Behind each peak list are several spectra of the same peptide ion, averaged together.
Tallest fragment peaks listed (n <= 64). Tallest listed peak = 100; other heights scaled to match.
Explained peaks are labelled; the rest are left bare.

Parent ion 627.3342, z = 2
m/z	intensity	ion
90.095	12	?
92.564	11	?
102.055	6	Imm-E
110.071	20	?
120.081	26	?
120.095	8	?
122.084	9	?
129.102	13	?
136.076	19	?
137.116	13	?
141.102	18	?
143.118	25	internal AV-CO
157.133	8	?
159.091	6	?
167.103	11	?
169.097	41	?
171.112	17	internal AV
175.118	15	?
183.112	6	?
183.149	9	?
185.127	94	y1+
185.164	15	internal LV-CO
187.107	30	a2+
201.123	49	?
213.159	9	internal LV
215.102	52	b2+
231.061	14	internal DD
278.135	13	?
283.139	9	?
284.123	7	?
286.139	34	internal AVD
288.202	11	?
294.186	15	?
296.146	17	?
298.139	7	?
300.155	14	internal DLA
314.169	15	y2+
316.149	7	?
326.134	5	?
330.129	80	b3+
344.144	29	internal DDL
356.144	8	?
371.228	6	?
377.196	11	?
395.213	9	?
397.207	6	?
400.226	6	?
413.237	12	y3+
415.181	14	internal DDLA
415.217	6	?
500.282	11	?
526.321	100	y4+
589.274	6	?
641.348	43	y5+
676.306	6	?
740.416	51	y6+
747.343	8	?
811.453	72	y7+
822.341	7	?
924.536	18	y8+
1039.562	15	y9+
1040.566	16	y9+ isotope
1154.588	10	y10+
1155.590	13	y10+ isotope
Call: VDDLAVDLVER[+10.0083], high
PTMs: a heavy SILAC label on R11
Calculated mass: 1252.6539 Da
Share of listed intensity explained: 63%
Protein: Formate acetyltransferase 1 (pflB, P09373)
Protein positions: 574-584
Residues whose order the peaks leave open: none

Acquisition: The biological source of the sample is Escherichia coli. Fragmentation type: HCD.